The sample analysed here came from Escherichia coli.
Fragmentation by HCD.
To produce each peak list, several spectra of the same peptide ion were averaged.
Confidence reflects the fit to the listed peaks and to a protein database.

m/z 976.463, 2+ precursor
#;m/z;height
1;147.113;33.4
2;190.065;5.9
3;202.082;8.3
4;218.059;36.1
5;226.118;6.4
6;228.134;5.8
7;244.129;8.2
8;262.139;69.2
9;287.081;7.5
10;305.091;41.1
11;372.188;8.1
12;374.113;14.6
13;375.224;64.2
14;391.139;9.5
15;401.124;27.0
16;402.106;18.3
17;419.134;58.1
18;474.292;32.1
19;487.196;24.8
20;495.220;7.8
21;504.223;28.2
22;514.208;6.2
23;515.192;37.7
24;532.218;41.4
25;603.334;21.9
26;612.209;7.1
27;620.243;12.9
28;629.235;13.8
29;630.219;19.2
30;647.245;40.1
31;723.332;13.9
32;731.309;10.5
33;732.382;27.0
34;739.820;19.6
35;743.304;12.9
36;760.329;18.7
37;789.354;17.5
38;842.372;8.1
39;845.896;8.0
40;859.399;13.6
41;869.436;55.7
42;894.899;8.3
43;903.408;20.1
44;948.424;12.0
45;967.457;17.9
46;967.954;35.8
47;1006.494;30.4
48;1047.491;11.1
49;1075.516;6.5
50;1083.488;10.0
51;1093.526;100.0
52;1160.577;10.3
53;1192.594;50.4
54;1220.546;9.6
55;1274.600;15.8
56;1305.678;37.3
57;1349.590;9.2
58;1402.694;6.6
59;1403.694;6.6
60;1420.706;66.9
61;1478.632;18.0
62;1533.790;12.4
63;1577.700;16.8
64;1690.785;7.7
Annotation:
y1: 147.11
y2: 262.14
y3: 375.22
y4: 474.29
y5: 603.33
y6: 732.38
y7: 869.44
y8: 1006.49
y9: 1093.53
y10: 1192.59
y11: 1305.68
y12: 1420.71
y13: 1533.79
b2: 218.06
b3: 305.09
b4: 419.13
b5: 532.22
b6: 647.25
b7: 760.33
b8: 859.40
b10: 1083.49
b11: 1220.55
b12: 1349.59
b13: 1478.63
b13^2: 739.82
b14: 1577.70
b14^2: 789.35
b15: 1690.79
b15^2: 845.90
b16^2: 903.41
y2-18: 244.13
y9-18: 1075.52
y12-18: 1402.69
b3-18: 287.08
b4-18: 401.12
b4-17: 402.11
b5-18: 514.21
b5-17: 515.19
b6-18: 629.24
b6-17: 630.22
b7-17: 743.30
b8-17: 842.37
b13-17^2: 731.31
b16-17^2: 894.90
a2: 190.07
a4: 391.14
a5: 504.22
p-18^2: 967.46
p-17^2: 967.95
internal SN: 202.08
internal NI: 228.13
internal GSNI: 372.19
internal HEEV: 495.22
y12-18 13C: 1403.69
Best hit: C(cam)GSNIDLVSHHEEVLDK (99%)
Modifications: carbamidomethylation on C1; Elemental formula: C81H130N24O30S; Theoretical neutral mass: 1950.9105 Da; Explained intensity: 91%; Bonds covered: 15 of 16; From protein: Bifunctional glutathionylspermidine synthetase/amidase (gss, P0AES0); Location: 539-555; Taxon: Escherichia coli